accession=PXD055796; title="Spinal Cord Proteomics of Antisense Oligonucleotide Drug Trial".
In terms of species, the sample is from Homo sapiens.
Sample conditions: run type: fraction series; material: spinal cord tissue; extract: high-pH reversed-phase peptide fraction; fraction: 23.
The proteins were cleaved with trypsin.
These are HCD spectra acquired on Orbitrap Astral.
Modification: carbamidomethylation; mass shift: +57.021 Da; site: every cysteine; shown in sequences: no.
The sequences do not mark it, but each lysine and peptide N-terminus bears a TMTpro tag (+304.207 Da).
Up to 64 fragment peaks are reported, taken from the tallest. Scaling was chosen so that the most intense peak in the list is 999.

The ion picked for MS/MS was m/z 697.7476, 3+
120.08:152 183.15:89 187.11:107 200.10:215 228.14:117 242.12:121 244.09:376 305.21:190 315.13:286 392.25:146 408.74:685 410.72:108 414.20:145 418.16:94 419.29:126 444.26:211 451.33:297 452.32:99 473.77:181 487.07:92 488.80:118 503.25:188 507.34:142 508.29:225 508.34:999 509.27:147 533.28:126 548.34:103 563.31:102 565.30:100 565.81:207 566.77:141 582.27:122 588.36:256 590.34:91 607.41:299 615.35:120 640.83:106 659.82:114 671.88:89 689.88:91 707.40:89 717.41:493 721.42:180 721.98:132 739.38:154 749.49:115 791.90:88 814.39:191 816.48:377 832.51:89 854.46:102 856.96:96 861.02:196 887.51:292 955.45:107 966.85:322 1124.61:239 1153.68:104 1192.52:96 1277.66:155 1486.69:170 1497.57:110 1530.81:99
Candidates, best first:
  SPVEVAQDVLAAVGK | confident
Calculated mass: 2090.2233 Da
Protein: Dehydrogenase/reductase SDR family member 7B (DHRS7B, Q6IAN0)
Order not shown by the fragments: P2-V3, Q7-L10, G14-K15
Peak annotations: y2 508.34, y3 607.41, y5 749.49, b1 392.25, b3 588.36, b4 717.41, b5 816.48, b6 887.51, AQD internal 315.13, VAQD internal 414.20, whole tag 305.21